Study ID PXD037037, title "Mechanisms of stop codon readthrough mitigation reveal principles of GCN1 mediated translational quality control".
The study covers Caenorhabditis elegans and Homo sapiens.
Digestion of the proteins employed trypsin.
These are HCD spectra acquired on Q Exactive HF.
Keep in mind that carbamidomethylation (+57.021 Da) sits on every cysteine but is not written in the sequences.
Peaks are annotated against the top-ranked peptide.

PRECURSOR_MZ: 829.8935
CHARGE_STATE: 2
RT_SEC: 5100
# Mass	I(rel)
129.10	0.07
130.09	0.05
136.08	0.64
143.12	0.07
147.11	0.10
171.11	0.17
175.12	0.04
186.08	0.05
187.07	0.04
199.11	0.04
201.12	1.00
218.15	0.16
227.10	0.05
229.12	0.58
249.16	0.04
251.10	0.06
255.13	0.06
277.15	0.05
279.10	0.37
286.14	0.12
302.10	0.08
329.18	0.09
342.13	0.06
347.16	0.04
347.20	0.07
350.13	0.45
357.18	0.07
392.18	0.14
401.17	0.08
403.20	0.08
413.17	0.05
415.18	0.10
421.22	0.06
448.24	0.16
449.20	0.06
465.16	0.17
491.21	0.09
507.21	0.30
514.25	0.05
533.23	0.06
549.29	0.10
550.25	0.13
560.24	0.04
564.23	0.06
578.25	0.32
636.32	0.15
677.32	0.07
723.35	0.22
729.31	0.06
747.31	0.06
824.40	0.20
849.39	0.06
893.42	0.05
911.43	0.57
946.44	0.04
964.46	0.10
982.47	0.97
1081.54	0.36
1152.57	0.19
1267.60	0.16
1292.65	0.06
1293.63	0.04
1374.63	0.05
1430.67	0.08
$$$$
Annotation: 147.11: y1 +K, 218.15: y2 +A, 448.24: y4 +TE, 549.29: y5 +T, 636.32: y6 +S, 723.35: y7 +S, 824.40: y8 +T, 911.43: y9 +S, 982.47: y10 +A, 1081.54: y11 +V, 1152.57: y12 +A, 1267.60: y13 +D, 1430.67: y14 +Y, 229.12: b2 +DI, 392.18: b3 +Y, 507.21: b4 +D, 578.25: b5 +A, 677.32: b6 +V, 129.10: y1-H2O, 130.09: y1-NH3, 329.18: y3-H2O, 893.42: y9-H2O, 964.46: y10-H2O, 560.24: b5-H2O, 201.12: a2, 550.25: a5, 143.12: internal AV-CO, 171.11: internal AV, 187.07: internal DA, 249.16: internal IY-CO, 251.10: internal YD-CO, 277.15: internal IY, 279.10: internal YD, 286.14: internal DAV, 347.16: internal ASTS, 350.13: internal YDA, 357.18: internal DAVA, 449.20: internal YDAV, 136.08: imm. Y
Best match: DIYDAVASTSSTTEAK 99%
Monoisotopic mass: 1657.7683 Da; Error: +2.5 ppm; Explained intensity: 84%; Bond coverage: 13 of 15; Protein match: Mitochondrial proton/calcium exchanger protein (letm-1, Q9XVM0); Location: 467-482; Organism: Caenorhabditis elegans; Neutral mass: 1657.772 Da